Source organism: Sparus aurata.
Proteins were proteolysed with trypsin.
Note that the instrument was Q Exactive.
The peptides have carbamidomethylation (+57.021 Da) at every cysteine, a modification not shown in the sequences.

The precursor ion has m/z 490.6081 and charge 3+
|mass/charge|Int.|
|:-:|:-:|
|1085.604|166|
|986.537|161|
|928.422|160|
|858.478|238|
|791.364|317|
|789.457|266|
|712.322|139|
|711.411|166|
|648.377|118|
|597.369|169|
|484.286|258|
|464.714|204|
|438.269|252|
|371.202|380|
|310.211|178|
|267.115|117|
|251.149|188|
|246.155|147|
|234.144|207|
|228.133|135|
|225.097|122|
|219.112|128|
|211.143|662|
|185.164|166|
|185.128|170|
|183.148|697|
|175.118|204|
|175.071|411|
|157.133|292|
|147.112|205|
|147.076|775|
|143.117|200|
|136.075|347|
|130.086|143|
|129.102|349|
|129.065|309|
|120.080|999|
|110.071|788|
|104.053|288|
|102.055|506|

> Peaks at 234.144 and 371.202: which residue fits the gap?
The gap amounts to 137.058; the matching residue is histidine (H) at residue mass 137.059.

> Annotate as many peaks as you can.
110.07 [H immonium], 120.08 [F immonium], 129.10 [y1-H2O], 130.09 [y1-NH3], 147.08 [a2], 147.11 [y1], 175.07 [b2], 183.15 [internal PL-CO], 211.14 [internal PL], 225.10 [internal HS], 228.13 [internal VQ], 234.14 [y2], 251.15 [internal LH], 310.21 [internal PLV], 371.20 [y3], 438.27 [internal PLVQ], 597.37 [y5], 648.38 [y11^2+], 711.41 [y6], 858.48 [y7], 1085.60 [y9]

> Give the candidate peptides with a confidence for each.
* SSPLVQFNLLHSK (99%)

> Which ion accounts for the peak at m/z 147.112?
The identity of the m/z 147.112 peak is y1: the last residue (K), charge 1+.

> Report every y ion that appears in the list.
y1, y2, y3, y5, y6, y7, y9 and y11.